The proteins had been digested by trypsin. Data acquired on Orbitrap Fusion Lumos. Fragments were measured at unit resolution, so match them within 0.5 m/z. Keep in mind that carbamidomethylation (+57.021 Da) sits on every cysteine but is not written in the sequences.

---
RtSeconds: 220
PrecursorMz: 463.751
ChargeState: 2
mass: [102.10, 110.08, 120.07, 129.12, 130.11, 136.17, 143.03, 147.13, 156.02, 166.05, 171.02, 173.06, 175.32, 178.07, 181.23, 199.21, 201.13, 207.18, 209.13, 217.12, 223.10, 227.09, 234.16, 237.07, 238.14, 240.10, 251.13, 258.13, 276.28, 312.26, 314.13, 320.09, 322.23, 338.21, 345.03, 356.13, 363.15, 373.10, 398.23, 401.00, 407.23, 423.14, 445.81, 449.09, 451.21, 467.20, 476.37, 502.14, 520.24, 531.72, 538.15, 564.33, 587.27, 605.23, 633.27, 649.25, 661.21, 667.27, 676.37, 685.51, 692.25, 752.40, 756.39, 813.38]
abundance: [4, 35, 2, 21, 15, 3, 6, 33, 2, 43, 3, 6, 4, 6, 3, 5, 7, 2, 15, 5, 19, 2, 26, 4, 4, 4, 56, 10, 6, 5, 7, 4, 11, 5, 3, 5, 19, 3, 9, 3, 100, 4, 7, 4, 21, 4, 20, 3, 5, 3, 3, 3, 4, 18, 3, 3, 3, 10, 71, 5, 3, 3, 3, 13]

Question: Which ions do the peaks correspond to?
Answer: [(147.13, "y_1 +K"), (276.28, "y_2 +E"), (363.15, "y_3 +S"), (476.37, "y_4 +L"), (605.23, "y_5 +E"), (676.37, "y_6 +A"), (813.38, "y_7 +H"), (407.23, "y_7^2"), (251.13, "b_2 +IH"), (322.23, "b_3 +A"), (451.21, "b_4 +E"), (564.33, "b_5 +L"), (129.12, "y_1-18"), (258.13, "y_2-18"), (587.27, "y_5-18"), (398.23, "y_7-18^2"), (234.16, "b_2-17"), (633.27, "b_6-18"), (223.10, "a_2"), (752.40, "a_7"), (110.08, "immonium H")]

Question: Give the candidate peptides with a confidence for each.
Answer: IHAELSEK
P(correct): 99%

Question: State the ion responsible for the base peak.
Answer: m/z 407.23 is y_7^2: the last 7 residues (HAELSEK), charge 2+.